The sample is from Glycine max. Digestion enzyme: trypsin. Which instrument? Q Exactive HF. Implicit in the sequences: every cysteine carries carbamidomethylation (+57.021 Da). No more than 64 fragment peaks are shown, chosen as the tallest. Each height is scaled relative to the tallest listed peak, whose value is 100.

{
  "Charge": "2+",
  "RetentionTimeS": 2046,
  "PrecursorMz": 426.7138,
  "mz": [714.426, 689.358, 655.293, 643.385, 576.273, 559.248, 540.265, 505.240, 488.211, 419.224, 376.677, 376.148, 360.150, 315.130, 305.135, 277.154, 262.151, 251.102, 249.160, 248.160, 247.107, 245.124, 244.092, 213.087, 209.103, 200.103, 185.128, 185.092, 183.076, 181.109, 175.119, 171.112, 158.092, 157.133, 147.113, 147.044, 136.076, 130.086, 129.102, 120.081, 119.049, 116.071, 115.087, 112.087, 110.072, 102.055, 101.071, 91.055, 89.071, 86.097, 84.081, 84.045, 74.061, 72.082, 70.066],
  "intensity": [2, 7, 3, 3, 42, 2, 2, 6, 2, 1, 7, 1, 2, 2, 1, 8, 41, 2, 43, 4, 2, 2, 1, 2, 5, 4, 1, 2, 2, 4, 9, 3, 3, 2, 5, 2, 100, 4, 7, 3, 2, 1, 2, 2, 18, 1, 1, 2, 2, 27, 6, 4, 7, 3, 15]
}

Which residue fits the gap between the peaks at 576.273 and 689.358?
The gap is 113.085, which matches leucine or isoleucine (L/I), residue mass 113.084.

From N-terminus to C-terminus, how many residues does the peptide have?
7 residues long.

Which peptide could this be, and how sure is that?
YLAQDSR
Posterior probability: 99%

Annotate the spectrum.
84.045  Imm-Q-17
86.097  Imm-L/I
101.071  Imm-Q
112.087  Imm-R-17
136.076  Imm-Y
157.133  int LA-28
158.092  y1-17
175.119  y1
185.128  int LA
200.103  int AQ
244.092  int QD
245.124  y2-17
249.160  a2
262.151  y2
277.154  b2
315.130  int AQD
360.150  y3-17
488.211  y4-17
505.240  y4
559.248  y5-17
576.273  y5
689.358  y6

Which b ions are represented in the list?
b2.

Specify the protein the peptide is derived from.
O-methyltransferase SOMT-9 (SOMT-9, C6SVC4), residues 221 to 227.

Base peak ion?
The peak at m/z 136.076 belongs to Imm-Y, i.e. the immonium ion of tyrosine.